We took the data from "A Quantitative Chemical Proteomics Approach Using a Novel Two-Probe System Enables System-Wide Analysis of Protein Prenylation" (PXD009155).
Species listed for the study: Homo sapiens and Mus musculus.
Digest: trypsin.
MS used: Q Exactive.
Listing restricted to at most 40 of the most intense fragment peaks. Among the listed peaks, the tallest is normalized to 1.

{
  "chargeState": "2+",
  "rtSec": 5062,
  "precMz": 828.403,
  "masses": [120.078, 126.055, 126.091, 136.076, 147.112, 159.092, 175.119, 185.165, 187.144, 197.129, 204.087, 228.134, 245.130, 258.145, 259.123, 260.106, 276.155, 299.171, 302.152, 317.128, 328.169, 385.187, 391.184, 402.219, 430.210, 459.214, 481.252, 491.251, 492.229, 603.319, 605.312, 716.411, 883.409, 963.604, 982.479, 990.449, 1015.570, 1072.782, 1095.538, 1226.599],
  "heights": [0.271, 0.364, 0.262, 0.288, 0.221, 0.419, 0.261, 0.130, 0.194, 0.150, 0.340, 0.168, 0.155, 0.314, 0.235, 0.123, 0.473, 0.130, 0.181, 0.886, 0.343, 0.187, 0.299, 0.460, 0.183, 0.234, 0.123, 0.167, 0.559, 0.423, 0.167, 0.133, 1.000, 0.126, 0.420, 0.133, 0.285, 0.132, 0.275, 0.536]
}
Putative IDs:
1) GAMGIMLVYDITN(deam)EK, probability 99%
Mods: deamidation on N13 | Molecular formula: C72H118N16O24S2 | Monoisotopic mass: 1654.7946 Da | Explained intensity: 57% | Backbone bonds with an ion: 11 of 14 | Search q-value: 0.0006 | Residues whose order the peaks leave open: G1-M3, Y9-D10
Marked peaks: [(136.076, "Y immonium"), (147.112, "y1"), (245.130, "IM internal"), (258.145, "y2-H2O"), (260.106, "b3"), (276.155, "y2"), (302.152, "MGI internal"), (317.128, "b4"), (391.184, "y3"), (402.219, "a5"), (430.210, "b5"), (491.251, "LVYD internal"), (492.229, "y4"), (605.312, "y5"), (883.409, "y7"), (982.479, "y8"), (1095.538, "y9"), (1226.599, "y10")]